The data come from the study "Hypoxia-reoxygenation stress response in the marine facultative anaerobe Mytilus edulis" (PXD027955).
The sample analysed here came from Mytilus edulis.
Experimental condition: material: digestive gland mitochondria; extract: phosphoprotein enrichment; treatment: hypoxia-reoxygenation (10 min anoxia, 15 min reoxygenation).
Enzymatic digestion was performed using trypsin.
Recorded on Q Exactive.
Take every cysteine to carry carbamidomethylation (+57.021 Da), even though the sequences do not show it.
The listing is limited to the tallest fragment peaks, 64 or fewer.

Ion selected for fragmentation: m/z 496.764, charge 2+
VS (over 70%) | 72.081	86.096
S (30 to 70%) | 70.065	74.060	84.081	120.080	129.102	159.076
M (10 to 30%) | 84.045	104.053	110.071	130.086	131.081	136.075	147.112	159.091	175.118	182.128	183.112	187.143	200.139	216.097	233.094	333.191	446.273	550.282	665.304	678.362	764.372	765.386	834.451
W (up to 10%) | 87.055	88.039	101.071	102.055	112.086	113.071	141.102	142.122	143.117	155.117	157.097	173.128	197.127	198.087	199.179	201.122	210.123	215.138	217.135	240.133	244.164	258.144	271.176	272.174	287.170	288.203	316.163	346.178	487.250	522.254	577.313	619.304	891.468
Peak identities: V immonium (72.081) | a1 (74.060) | K-NH3 immonium (84.081) | L/I immonium (86.096) | M immonium (104.053) | y1-H2O (129.102) | y1-NH3 (130.086) | a2 (131.081) | y1 (147.112) | internal GV (157.097) | b2 (159.076) | W immonium (159.091) | internal VT-CO (173.128) | internal VT-H2O (183.112) | b3-H2O (198.087) | internal VT (201.122) | b3 (216.097) | internal TM (233.094) | internal GVT-H2O (240.133) | internal GVT (258.144) | y2-NH3 (316.163) | y2 (333.191) | internal TML (346.178) | y3 (446.273) | y4 (577.313) | y5 (678.362) | y7 (834.451) | y8 (891.468)
Interpretation: TGGVTMLWK 0.99
Elemental formula: C45H73N11O12S | Calculated monoisotopic mass: 991.5161 Da | Matched intensity: 60% | Source protein: SLC25A39_40 (MEDL_23363, A0A8S3RIJ5) | Location: 207-215 | Stretches of unproven order: none